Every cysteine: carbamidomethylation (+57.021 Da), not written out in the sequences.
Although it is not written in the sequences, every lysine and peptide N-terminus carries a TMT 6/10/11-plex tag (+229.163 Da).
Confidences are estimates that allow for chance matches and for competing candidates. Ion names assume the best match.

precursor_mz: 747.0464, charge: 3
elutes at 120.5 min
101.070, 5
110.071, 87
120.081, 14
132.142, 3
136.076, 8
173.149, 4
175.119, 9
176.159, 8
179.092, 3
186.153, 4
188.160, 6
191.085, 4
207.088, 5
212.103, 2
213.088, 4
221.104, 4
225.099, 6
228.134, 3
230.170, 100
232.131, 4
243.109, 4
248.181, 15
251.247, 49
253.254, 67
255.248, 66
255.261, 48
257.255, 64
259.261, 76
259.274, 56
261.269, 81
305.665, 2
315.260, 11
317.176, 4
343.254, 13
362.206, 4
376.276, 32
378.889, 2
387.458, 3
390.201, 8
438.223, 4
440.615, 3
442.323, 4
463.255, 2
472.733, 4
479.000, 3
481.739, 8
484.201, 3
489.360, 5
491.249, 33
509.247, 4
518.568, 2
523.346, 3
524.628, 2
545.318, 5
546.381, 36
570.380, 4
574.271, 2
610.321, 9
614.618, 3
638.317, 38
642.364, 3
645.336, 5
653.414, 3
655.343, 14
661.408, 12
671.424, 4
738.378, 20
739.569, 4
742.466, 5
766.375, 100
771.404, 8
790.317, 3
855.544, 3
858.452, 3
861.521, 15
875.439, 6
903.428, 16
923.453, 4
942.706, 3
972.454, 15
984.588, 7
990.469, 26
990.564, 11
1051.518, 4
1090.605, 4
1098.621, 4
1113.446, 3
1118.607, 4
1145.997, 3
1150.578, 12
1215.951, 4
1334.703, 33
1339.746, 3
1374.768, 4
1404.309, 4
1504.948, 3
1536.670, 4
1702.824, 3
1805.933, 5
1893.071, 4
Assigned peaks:
m/z 376.276: y1+
m/z 489.360: y2+
m/z 546.381: y3+
m/z 661.408: y4+
m/z 861.521: y6+
m/z 990.564: y7+
m/z 390.201: b1+
m/z 491.249: b2+
m/z 638.317: b3+
m/z 766.375: b4+
m/z 903.428: b5+
m/z 990.469: b6+
m/z 972.454: b6-H2O+
m/z 362.206: a1+
m/z 463.255: a2+
m/z 610.321: a3+
m/z 738.378: a4+
m/z 875.439: a5+
m/z 484.201: int QHSM
m/z 101.070: Q immonium
m/z 110.071: H immonium
m/z 120.081: F immonium
m/z 230.170: cleaved tag
Suggested sequence: CTFQHSMQELSDGLK 0.99
Error: -0.2 ppm | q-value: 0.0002 | Neutral mass: 2238.117 Da | Order not shown by the fragments: M7-Q8, L10-S11

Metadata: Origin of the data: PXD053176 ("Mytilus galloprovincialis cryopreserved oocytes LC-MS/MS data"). The biological material was derived from Mytilus galloprovincialis. Recorded for this sample: material: oocytes; multiplexed conditions: seawater control, DMSO 1.5 M, ethylene glycol 1.5 M, each cryoprotectant with flash freezing or monitored slow freezing; fraction: 5. The digestion used trypsin. Instrument for these spectra: LTQ Orbitrap Elite.